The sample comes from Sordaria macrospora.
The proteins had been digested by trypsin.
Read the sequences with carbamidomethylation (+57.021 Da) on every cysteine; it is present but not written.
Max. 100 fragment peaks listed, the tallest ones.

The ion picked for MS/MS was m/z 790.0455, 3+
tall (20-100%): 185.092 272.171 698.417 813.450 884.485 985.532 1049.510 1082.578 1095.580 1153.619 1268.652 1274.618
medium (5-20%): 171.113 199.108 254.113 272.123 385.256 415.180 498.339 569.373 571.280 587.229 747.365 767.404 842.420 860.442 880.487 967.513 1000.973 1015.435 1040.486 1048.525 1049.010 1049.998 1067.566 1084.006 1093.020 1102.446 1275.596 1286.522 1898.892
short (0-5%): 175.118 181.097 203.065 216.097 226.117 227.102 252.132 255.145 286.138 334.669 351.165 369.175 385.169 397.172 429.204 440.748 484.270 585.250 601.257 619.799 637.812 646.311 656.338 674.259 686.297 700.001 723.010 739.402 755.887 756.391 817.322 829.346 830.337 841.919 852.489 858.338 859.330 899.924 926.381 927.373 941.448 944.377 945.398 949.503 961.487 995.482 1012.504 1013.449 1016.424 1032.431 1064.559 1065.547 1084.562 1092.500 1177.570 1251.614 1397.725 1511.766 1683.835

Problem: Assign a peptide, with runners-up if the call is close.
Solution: SPSPTTDGDNKDAPTADEALIPR (0.99)

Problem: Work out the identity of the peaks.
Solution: 175.12 [y(1)], 272.17 [y(2)], 385.26 [y(3)], 498.34 [y(4)], 569.37 [y(5)], 698.42 [y(6)], 813.45 [y(7)], 884.49 [y(8)], 985.53 [y(9)], 1082.58 [y(10)], 1153.62 [y(11)], 1268.65 [y(12)], 755.89 [y(14)++], 841.92 [y(16)++], 1898.89 [y(18)], 1049.01 [y(20)++], 185.09 [b(2)], 272.12 [b(3)], 369.18 [b(4)], 686.30 [b(7)], 858.34 [b(9)], 255.15 [y(2)-NH3], 967.51 [y(9)-H2O], 484.27 [y(9)-H2O++], 1064.56 [y(10)-H2O], 1065.55 [y(10)-NH3], 1251.61 [y(12)-NH3], 941.45 [y(18)-NH3++], 1084.01 [y(21)-NH3++], 254.11 [b(3)-H2O], 351.17 [b(4)-H2O], 927.37 [b(19)-NH3++], 171.11 [int. PT-CO], 181.10 [int. PT-H2O], 199.11 [int. PT], 286.14 [int. SPT], 385.17 [int. DAPT], 415.18 [int. PTTD], 585.25 [int. PTADEA], 587.23 [int. PTTDGD]

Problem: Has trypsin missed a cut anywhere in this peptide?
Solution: The number of missed sites is 1: after K11.

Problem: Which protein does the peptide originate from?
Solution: Nudix hydrolase domain-containing protein (SMACR_02994, A0A8S8ZYE7), residues 228 to 250.